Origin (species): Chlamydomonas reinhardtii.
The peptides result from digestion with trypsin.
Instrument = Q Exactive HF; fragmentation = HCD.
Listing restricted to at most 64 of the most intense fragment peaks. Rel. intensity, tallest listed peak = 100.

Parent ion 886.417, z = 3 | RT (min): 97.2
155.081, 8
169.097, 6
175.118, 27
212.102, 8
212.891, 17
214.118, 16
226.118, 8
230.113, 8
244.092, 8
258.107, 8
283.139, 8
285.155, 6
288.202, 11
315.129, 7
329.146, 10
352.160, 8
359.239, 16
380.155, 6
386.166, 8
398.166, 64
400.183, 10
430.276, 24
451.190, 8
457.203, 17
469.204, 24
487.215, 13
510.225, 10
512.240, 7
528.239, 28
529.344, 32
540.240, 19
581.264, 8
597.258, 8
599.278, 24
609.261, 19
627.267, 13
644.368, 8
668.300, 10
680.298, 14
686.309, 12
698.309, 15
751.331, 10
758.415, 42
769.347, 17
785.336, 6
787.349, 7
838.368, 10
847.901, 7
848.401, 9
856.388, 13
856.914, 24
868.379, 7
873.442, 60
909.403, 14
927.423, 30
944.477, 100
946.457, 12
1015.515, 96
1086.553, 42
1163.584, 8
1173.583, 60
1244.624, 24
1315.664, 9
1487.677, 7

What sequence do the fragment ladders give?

Precursor record: m/z 886.417 | charge 3+ | neutral mass 2656.229 Da.

The y series goes from the C-terminus, and its starting value is water plus a proton (19.018):
y1 175.118: +156.100 = R
y2 288.202: +113.084 = L/I
y3 359.239: +71.037 = A
y4 430.276: +71.037 = A
y5 529.344: +99.068 = V
y6 644.368: +115.024 = D
y7 758.415: +114.047 = N
y8 873.442: +115.027 = D
y9 944.477: +71.035 = A
y10 1015.515: +71.038 = A
y11 1086.553: +71.038 = A
y12 1173.583: +87.030 = S
y13 1244.624: +71.041 = A
y14 1315.664: +71.040 = A
MH+ exceeds the last y ion by 1341.57, corresponding to residues not identified by this step

b series, read from the N-terminus, starting from a proton (1.007):
b 214.118: +213.111 = perhaps G + R, or N + V (order unknown)
b 285.155: +71.037 = A
b 400.183: +115.028 = D
b 457.203: +57.020 = G
b 528.239: +71.036 = A
b 599.278: +71.039 = A
b 686.309: +87.031 = S
b 787.349: +101.040 = T

The complement of y 1315.664 lies 555.23 from b 787.349: residues not identified by this step

From these steps alone: (213.111 Da)ADGAAST(555.23 Da)AASAAADNDVAALR. Any L could be I.

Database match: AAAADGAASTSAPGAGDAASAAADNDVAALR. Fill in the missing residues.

The gap of 213.111 is AAA, calculated 213.111.
The gap of 555.23 is SAPGAGD, calculated 555.229.
Calculated mass 2656.232 Da; observed 2656.229 Da.

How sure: almost certain
Peaks accounted for: 155.081: internal-PG, 169.097: internal-AP, 175.118: y1, 212.102: internal-AAS-H2O, 214.118: b3, 226.118: internal-APG, 230.113: internal-AAS, 244.092: internal-ADG, 258.107: internal-AAD, 283.139: internal-PGAG, 285.155: b4, 288.202: y2, 315.129: internal-AADG, 329.146: internal-NDV, 359.239: y3, 398.166: internal-PGAGD, 400.183: b5, 430.276: y4, 457.203: b6, 469.204: internal-PGAGDA, 510.225: b7-H2O, 528.239: b7, 529.344: y5, 581.264: b8-H2O, 599.278: b8, 644.368: y6, 668.300: b9-H2O, 686.309: b9, 758.415: y7, 769.347: b10-H2O, 787.349: b10, 847.901: y19-H2O²⁺, 848.401: y19-NH3²⁺, 856.914: y19²⁺, 873.442: y8, 927.423: b12-H2O, 944.477: y9, 1015.515: y10, 1086.553: y11, 1173.583: y12, 1244.624: y13, 1315.664: y14